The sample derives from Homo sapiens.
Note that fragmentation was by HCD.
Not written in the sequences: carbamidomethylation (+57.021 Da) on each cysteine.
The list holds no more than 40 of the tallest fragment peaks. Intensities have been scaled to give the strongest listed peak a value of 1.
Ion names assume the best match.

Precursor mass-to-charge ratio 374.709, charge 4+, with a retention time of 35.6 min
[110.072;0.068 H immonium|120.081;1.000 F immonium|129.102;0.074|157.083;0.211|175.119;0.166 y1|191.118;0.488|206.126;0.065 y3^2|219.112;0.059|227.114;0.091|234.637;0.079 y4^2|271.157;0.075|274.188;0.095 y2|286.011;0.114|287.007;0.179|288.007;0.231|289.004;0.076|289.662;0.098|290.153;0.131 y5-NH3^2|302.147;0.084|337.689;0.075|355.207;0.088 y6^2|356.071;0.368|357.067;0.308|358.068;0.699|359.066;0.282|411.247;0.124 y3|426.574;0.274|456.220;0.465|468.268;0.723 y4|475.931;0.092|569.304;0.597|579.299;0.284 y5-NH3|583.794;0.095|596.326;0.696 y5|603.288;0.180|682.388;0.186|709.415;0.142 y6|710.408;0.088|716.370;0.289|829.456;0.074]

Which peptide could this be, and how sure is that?
FSRPWLLQGHVR (prob. 0.90)